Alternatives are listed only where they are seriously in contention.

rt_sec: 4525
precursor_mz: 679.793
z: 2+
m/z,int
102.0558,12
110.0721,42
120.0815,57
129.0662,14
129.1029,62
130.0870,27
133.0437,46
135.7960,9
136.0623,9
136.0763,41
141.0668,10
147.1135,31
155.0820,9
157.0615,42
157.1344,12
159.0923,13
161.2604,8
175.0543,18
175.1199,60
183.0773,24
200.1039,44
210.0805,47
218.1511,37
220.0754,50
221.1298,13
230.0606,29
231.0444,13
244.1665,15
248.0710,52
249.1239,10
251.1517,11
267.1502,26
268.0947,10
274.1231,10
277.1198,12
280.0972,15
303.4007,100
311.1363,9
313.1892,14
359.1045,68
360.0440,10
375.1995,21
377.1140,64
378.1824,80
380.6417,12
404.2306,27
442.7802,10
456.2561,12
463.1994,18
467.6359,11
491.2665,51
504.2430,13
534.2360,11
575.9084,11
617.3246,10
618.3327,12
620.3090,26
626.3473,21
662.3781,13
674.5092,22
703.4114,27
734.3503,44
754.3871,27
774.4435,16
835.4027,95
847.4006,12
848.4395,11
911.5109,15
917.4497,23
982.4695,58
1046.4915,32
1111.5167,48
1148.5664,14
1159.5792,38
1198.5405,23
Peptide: C[+57.0215]SEFTNEIC[+57.0215]AK (0.99)
Modifications: carbamidomethylation on C1 and carbamidomethylation on C9
Chemical formula: C55H87N15O21S2
Bond coverage: 10 of 10
Precursor neutral mass: 1357.571 Da
Residues whose order the peaks leave open: none
Fragment matches: 102.0558 imm(E) | 120.0815 imm(F) | 129.1029 y1-18 | 130.0870 y1-17 | 133.0437 a1 | 147.1135 y1 | 218.1511 y2 | 220.0754 a2 | 221.1298 internal FT-28 | 230.0606 b2-18 | 248.0710 b2 | 249.1239 internal FT | 274.1231 internal IC[+57.0215] | 277.1198 internal EF | 359.1045 b3-18 | 377.1140 b3 | 378.1824 y3 | 491.2665 y4 | 620.3090 y5 | 734.3503 y6 | 835.4027 y7 | 982.4695 y8 | 1111.5167 y9 | 1198.5405 y10

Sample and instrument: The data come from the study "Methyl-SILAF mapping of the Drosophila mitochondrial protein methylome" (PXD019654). Sample organism: Drosophila melanogaster. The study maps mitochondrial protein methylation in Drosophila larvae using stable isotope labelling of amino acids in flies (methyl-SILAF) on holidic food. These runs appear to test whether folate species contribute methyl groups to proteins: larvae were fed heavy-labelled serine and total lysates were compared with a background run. Proteolysis: trypsin. Fragmentation method: HCD.